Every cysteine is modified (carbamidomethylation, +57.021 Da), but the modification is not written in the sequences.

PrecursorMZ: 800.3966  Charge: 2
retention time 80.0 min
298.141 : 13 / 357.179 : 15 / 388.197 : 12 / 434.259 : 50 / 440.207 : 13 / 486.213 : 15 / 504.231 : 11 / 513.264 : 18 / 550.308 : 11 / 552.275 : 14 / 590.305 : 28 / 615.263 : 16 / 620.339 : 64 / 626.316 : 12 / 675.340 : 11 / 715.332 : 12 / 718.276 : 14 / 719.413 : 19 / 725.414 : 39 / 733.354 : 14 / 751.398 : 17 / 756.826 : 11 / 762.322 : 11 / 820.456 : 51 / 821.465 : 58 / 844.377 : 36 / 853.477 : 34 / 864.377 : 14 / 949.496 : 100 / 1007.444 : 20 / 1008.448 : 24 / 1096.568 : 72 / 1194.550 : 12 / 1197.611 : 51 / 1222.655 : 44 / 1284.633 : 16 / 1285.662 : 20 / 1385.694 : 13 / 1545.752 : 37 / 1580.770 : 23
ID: VDTSTFETVWSSIK (almost certain)
Mods: none
Calculated mass: 1598.7828 Da
Precursor mass error: -2.6 ppm
Bond coverage: 9 of 13
Precursor neutral mass: 1598.779 Da
Identified fragments:
* 434.259 = y4
* 620.339 = y5
* 719.413 = y6
* 820.456 = y7
* 949.496 = y8
* 1096.568 = y9
* 1197.611 = y10
* 1284.633 = y11
* 1385.694 = y12
* 504.231 = b5
* 590.305 = y10-H2O²⁺
* 298.141 = b3-H2O
* 486.213 = b5-H2O
* 762.322 = b7-H2O
Another precursor seems to contribute: VQEVGVLQPAAISVYEYYNQK, 3+, precursor 800.08. Ions: b3 357.179, b5 513.264, y4 552.275, b7 725.414, y6 844.377, b8 853.477, y7 1007.444, y13 1545.752

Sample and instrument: Digestion enzyme: trypsin. Which instrument? timsTOF Pro.